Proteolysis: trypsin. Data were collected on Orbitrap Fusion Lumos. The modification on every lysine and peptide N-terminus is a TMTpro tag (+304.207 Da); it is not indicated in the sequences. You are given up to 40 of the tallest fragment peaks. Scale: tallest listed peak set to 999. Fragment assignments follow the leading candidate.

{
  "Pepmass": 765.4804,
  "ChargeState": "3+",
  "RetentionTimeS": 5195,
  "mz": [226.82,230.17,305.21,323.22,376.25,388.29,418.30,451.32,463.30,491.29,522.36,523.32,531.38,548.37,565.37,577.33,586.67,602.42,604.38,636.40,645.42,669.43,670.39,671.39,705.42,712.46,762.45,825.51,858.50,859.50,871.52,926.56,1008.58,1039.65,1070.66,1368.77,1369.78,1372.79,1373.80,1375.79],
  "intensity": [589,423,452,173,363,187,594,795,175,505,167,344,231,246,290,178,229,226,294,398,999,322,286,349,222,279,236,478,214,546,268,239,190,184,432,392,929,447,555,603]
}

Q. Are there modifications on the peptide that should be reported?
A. No, none.

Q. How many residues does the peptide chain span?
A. Its length is 12 residues.

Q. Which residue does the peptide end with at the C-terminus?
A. That is lysine (K).

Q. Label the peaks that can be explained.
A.
451.32  y(1) +K
548.37  y(2) +P
645.42  y(3) +P
871.52  y(5) +PE
418.30  b(1) +L
531.38  b(2) +L
602.42  b(3) +A
712.46  b(7)^2+
825.51  b(9)^2+ +PE
305.21  intact tag

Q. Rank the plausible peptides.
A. LLAFLKEPEPPK (99%)
Probably co-isolated: WLTGVFAK/2 at m/z 765.47, with y(2) 522.36, b(2) 604.38, y(3) 669.43, b(3) 705.42, b(4) 762.45, y(6) 926.56, b(6) 1008.58, y(7) 1039.65